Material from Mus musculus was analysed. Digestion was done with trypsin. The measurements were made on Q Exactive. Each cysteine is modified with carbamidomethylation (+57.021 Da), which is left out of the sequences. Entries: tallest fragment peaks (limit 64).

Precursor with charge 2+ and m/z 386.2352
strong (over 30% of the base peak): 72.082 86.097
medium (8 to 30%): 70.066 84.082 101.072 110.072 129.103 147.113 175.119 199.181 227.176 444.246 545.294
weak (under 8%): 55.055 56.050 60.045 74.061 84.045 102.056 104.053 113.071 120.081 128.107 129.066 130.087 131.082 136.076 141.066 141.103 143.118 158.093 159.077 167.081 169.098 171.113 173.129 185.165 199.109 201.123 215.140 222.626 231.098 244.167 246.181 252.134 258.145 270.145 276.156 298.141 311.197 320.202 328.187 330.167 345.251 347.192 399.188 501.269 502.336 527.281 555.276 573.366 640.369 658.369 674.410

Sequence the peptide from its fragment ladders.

The precursor appears at m/z 386.2352 with charge 2+; its neutral mass is 770.456 Da.

y ions read from the C-terminal end; the starting point is water plus a proton (19.018):
y1 147.113: +128.095 = K
y2 276.156: +129.043 = E
y3 347.192: +71.036 = A
y4 444.246: +97.054 = P
y5 545.294: +101.048 = T
Delta (MH+ - last y): 226.17 = a gap consistent with L/I + L/I

So far the sequence reads [gap 226.17]TPAEK, with masses in place of the unread parts.

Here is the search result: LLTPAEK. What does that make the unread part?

226.17: LL, 226.168 by calculation
Whole peptide: calculated 770.454 Da, measured 770.456.

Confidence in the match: confident, 99%
Annotation: immonium P at 70.066 | immonium T at 74.061 | immonium E-H2O at 84.045 | immonium K-NH3 at 84.082 | immonium L/I at 86.097 | immonium E at 102.056 | y1-H2O at 129.103 | y1-NH3 at 130.087 | internal PA-CO at 141.103 | y1 at 147.113 | internal PA at 169.098 | internal TP-CO at 171.113 | internal TP at 199.109 | a2 at 199.181 | internal LT at 215.140 | y4++ at 222.626 | b2 at 227.176 | internal TPA-H2O at 252.134 | y2-H2O at 258.145 | internal TPA at 270.145 | y2 at 276.156 | internal PAE at 298.141 | y3-NH3 at 330.167 | y3 at 347.192 | internal TPAE at 399.188 | y4 at 444.246 | y5-H2O at 527.281 | y5 at 545.294 | y6-H2O at 640.369